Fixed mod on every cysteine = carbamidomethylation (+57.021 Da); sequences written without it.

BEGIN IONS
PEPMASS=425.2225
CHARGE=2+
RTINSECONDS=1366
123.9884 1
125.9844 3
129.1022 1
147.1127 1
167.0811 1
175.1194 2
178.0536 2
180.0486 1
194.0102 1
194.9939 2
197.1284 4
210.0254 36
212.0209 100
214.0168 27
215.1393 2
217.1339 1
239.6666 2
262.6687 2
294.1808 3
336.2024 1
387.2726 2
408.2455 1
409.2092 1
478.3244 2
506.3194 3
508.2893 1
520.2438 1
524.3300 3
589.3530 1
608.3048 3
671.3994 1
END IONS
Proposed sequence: EMLETVK
Probability correct: 0.90
Modifications: none
Chemical formula: C36H64N8O13S
Theoretical neutral mass: 848.4314 Da
Precursor mass error: -1.1 ppm
Bonds covered: 2 of 6
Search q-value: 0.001
Protein: Eukaryotic translation initiation factor 4 gamma 3 (Eif4g3, Q80XI3)
Protein positions: 1166-1172
Order not fixed by the main ion series: E1-M2, L3-V6
Fragment ions:
m/z 129.1022: y1-H2O
m/z 147.1127: y1
m/z 589.3530: y5
Likely co-fragmented peptide: VRLHPFHVIR (3+), giving y1 175.1194, y3 387.2726, b4 506.3194, y4 524.3300, y5 671.3994

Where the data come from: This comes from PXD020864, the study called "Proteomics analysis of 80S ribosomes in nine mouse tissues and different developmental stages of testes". Sample organism: Mus musculus. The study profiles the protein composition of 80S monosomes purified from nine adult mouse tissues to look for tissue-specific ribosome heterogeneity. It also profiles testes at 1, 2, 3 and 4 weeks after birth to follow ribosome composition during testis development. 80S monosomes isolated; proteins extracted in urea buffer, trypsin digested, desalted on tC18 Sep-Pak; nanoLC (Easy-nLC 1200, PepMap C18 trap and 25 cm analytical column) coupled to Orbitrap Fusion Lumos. Sample conditions: material: testis; time: adult; extract: 80S ribosome (monosome) proteins. Cleavage enzyme: trypsin. Which instrument and fragmentation? Orbitrap Fusion Lumos and HCD.